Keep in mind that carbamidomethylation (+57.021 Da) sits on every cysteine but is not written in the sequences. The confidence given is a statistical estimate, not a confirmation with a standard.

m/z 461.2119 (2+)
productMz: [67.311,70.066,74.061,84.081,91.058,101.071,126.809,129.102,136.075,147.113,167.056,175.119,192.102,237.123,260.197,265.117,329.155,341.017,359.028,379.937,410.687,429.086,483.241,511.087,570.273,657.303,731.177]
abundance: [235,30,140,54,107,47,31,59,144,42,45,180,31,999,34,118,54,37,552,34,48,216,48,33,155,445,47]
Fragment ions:
y1: 175.12
y4: 483.24
y5: 570.27
y6: 657.30
y6(2+): 329.16
y7(2+): 410.69
b2: 265.12
a1: 74.06
a2: 237.12
immonium Y: 136.08
Peptide matches:
  TYSSGHNR, 99%
Modifications: none | Formula: C37H56N14O14 | Cleavages seen: 5 of 7 | Observed mass: 920.409 Da | Order not shown by the fragments: G5-N7

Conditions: Species sampled: Homo sapiens. The sample: strain: M9-ENL1; material: cell lysate; extract: neutravidin pull-down with biotinylated micheliolide probe. Proteins were subjected to digestion with trypsin. MS/MS on Q Exactive Plus, fragmentation by HCD.